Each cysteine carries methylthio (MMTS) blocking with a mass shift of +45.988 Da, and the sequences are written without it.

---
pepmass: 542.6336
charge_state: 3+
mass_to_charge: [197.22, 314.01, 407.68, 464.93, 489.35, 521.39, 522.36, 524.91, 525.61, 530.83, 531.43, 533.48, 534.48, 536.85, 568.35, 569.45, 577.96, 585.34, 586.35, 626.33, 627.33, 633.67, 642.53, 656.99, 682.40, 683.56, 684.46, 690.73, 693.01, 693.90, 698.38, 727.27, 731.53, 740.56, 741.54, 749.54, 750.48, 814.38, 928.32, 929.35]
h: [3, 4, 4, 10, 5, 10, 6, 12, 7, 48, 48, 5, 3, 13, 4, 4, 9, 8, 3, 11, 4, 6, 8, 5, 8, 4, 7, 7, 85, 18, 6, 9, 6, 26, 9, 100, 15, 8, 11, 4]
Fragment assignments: y_4 at 489.35, y_5 at 626.33, y_6 at 727.27, y_7 at 814.38, y_7^2 at 407.68, y_8 at 928.32, y_8^2 at 464.93, y_9^2 at 521.39, y_10^2 at 577.96, y_11^2 at 642.53, y_12^2 at 693.01, y_13^2 at 749.54, b_5 at 585.34, b_6 at 698.38, b_5-NH3 at 568.35, b_13-H2O^2 at 731.53, b_13^2 or y_13-H2O^2 at 740.56, p-H2O^3 at 536.85, b_5 M+1 at 586.35, y_5 M+1 at 627.33, y_8 M+1 at 929.35
Suggested sequence: KLTEIINSTHENVK [high, 99%]
Theoretical neutral mass: 1624.8784 Da | Mass error: +0.3 ppm | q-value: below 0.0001 | From protein: Glycerol-3-phosphate dehydrogenase [NAD(+)] (A0A7S5HG16) | Protein's organism: Bemisia tabaci | Observed mass: 1624.879 Da

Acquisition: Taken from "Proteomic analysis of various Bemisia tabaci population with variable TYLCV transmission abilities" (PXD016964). organism=Bemisia tabaci. Recorded for this sample: material: whole adult insects; medium: cotton seedlings. Proteins were proteolysed with trypsin. Analysis was carried out on LTQ Orbitrap Velos. Expect fragment mass errors of up to 0.5 m/z.